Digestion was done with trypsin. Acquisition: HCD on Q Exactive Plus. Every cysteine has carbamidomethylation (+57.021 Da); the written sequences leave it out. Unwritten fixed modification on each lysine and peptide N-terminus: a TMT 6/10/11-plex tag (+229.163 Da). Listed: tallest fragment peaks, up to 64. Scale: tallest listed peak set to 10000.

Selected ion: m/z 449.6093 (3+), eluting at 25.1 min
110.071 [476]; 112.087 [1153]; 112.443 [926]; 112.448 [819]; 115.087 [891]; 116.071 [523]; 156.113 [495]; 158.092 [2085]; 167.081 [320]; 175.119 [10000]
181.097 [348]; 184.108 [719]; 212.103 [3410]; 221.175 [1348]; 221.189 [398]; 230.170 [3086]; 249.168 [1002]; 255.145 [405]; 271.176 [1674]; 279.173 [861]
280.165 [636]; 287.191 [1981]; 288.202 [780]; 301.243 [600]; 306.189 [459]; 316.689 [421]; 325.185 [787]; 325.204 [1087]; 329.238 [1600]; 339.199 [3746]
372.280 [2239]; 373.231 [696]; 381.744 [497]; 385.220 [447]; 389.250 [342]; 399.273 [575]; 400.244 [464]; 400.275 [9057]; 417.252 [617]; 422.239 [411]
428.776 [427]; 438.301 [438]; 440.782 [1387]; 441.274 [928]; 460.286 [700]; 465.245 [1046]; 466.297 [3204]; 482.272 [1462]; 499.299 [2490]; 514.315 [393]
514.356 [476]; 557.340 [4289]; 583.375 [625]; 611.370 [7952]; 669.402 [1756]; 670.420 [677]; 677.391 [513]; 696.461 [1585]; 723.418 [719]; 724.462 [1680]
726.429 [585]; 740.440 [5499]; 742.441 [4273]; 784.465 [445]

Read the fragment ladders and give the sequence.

For the precursor at m/z 449.6093 in charge state 3+, the neutral mass is 1345.806 Da.

The y-ion series, read from the C-terminus, with a start of 19.018 (water plus a proton):
y1 175.119: +156.101 = R
y2 288.202: +113.083 = L/I
y3 389.250: +101.048 = T
y4 460.286: +71.036 = A
y5 557.340: +97.054 = P
y6 670.420: +113.080 = L/I
y7 784.465: +114.045 = N
End of the y ladder to MH+: 562.35 = a stretch that the mass alone does not identify

The b-ion series, read from the N-terminus, with a start of 1.007 (one proton):
b1 329.238: +328.231 = V with the terminal +229.16
b2 466.297: +137.059 = H
b4 677.391: +211.094 = a gap, perhaps N + P

Between the cleavages of b 466.297 and y 784.465, by the precursor mass: 97.06 = P

With a calculated mass of 1345.803 Da, VHPNIPATLR is the matched peptide. The masses do not tell L from I, so that choice is not read from the ladders.

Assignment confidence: secure
Annotation:
175.119 y1
288.202 y2
389.250 y3
460.286 y4
557.340 y5
279.173 y5^2+
670.420 y6
784.465 y7
329.238 b1
466.297 b2
677.391 b4
339.199 b4^2+
158.092 y1-17
271.176 y2-17
301.243 a1
438.301 a2
325.185 int PNI
422.239 int PNIP
110.071 imm. H
112.087 imm. R-17
230.170 cleaved tag